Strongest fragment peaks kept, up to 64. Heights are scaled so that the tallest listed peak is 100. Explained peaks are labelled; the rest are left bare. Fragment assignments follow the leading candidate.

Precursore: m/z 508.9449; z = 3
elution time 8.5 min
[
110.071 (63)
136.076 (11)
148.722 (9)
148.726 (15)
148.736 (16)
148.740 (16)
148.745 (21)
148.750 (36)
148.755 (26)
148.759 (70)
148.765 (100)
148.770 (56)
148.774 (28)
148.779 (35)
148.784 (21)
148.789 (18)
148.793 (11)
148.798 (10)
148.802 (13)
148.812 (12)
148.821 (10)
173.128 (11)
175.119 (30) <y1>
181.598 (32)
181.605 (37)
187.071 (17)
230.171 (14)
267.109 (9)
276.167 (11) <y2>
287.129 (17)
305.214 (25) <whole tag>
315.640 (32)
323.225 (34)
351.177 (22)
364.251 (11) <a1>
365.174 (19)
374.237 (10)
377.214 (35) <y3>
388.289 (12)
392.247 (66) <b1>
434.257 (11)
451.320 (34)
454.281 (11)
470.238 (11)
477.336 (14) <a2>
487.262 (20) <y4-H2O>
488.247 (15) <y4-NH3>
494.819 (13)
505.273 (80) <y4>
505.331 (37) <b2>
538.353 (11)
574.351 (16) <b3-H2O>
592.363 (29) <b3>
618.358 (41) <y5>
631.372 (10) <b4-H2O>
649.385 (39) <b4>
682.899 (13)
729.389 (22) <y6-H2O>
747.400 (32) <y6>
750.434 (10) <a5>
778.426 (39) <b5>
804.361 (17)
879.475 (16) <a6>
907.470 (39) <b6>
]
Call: [TMTpro]-SLSGEELQTTR
P(correct): 99%
Modifications: a TMTpro tag on the N-terminus; Elemental formula: C57[13C]7H110N16[15N]2O24; Monoisotopic mass: 1523.8116 Da; Error: +0.8 ppm; Cleavages seen: 10 of 10; Taxon: Mus musculus

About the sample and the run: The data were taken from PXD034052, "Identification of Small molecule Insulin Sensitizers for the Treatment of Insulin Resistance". The analysed material came from Mus musculus. Conditions of this sample: multiplex: pooled TMTpro-16plex channels of mixed experimental conditions. Proteins were cut into peptides with trypsin. How were the spectra acquired? On Orbitrap Eclipse, using HCD.